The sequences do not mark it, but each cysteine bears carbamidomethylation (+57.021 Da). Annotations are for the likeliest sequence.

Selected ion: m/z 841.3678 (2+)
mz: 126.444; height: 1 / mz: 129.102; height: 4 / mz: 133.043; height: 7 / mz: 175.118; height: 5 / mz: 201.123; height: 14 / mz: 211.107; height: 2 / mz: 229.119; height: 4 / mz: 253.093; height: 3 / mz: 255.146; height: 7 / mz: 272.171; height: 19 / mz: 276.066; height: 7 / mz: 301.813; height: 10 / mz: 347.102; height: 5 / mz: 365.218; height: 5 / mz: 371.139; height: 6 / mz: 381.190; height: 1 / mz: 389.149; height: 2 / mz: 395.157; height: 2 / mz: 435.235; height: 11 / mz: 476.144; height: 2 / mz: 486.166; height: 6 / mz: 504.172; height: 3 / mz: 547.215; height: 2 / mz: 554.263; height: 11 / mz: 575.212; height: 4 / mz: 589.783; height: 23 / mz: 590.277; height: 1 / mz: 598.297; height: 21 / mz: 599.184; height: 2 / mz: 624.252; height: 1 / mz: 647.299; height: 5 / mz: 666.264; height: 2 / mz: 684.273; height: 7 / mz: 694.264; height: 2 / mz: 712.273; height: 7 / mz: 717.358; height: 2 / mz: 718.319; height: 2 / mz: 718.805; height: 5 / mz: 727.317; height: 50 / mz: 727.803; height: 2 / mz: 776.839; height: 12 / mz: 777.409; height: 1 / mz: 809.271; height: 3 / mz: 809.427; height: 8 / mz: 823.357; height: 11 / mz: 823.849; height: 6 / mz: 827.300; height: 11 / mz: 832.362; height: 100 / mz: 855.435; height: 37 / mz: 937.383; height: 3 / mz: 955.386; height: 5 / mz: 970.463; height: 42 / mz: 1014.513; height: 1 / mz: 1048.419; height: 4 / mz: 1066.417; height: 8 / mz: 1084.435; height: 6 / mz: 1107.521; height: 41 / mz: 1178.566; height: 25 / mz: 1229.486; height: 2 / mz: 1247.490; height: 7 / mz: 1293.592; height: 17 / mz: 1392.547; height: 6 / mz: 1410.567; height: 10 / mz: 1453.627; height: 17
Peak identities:
- 133.043: immonium C(cam)
- 175.118: y1
- 201.123: a2
- 211.107: b2-H2O
- 229.119: b2
- 253.093: int HD
- 255.146: y2-NH3
- 272.171: y2
- 276.066: int CD
- 347.102: int CDA
- 371.139: b3-H2O
- 381.190: int HDK
- 389.149: b3
- 435.235: y3
- 486.166: b4-H2O
- 504.172: b4
- 547.215: a5
- 554.263: y8^2
- 575.212: b5
- 589.783: y9^2
- 598.297: y4
- 624.252: b10^2
- 647.299: y10^2
- 684.273: a6
- 694.264: b6-H2O
- 712.273: b6
- 718.805: y11-NH3^2
- 727.317: y11^2
- 776.839: y12^2
- 827.300: b7
- 832.362: prec-H2O^2
- 855.435: y6
- 937.383: b8-H2O
- 955.386: b8
- 970.463: y7
- 1066.417: b9-H2O
- 1084.435: b9
- 1107.521: y8
- 1178.566: y9
- 1229.486: b10-H2O
- 1247.490: b10
- 1293.592: y10
- 1392.547: b11-H2O
- 1410.567: b11
- 1453.627: y11
Hits:
1. EVCDAHDKEYYPR (confidence 99%)
Precursor mass error: +0.5 ppm
Intensity explained: 89%
Bonds covered: 12 of 12
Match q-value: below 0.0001
Source protein: coproporphyrinogen oxidase (SMACR_02306, A0A8S8ZYG4)
Protein's organism: Sordaria macrospora
Observed mass: 1680.721 Da
Order not fixed by the main ion series: none

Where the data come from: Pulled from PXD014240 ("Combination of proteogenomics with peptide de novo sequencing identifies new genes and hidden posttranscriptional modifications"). Sample species: Sordaria macrospora. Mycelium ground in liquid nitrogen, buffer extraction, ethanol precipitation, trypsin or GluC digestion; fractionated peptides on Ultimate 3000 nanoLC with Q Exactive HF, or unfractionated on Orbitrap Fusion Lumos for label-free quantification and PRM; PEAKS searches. Sample conditions: strain: R19027 (wild type); genotype: wild type; genome: PRJNA391581; material: mycelium; time: 7 days; medium: BMM liquid medium; method: trypsin digestion, pH 8. The enzyme used for digestion was trypsin.